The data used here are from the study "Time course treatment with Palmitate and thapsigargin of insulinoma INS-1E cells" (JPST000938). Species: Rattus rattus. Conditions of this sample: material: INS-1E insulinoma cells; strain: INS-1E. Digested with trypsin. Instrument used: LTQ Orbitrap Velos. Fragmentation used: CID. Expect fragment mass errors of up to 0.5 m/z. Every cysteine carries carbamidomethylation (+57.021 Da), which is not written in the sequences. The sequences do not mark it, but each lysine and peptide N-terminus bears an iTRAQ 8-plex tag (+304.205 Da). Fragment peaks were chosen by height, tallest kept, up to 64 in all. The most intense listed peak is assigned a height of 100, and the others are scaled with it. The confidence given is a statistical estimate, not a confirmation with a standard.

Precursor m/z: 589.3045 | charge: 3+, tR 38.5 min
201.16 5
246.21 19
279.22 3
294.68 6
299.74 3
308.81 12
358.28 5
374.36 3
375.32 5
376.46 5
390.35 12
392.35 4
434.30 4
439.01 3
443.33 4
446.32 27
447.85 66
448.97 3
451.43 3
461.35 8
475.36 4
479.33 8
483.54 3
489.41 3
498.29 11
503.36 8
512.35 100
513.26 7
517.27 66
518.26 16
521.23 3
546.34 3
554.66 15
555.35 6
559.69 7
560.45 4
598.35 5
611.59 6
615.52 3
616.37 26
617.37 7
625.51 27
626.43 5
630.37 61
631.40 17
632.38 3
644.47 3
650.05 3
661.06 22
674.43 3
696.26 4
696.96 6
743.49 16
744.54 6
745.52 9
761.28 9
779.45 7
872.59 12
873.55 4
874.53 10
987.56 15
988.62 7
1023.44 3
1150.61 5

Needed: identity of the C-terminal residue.
Arginine [R].

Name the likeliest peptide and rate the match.
SSHYDELLAAEAR, secure

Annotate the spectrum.
246.21 = y2, 308.81 = b3(2+), 358.28 = y3-17, 375.32 = y3, 390.35 = b4(2+), 392.35 = b1, 446.32 = y4, 447.85 = b5(2+), 461.35 = b2-18, 479.33 = b2, 512.35 = b6(2+), 517.27 = y5, 518.26 = y5 isotope, 598.35 = b3-18, 616.37 = b3, 617.37 = b3 isotope, 625.51 = b8(2+), 630.37 = y6, 631.40 = y6 isotope, 644.47 = y11(2+), 661.06 = b9(2+), 743.49 = y7, 744.54 = y7 isotope, 761.28 = b11(2+), 779.45 = b4, 872.59 = y8, 873.55 = y8 isotope, 987.56 = y9, 988.62 = y9 isotope, 1023.44 = b6, 1150.61 = y10

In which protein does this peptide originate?
Staphylococcal nuclease domain-containing protein 1 (Snd1, Q66X93, Rattus norvegicus), residues 472 to 484.

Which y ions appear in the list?
y2, y3, y4, y5, y6, y7, y8, y9, y10 and y11.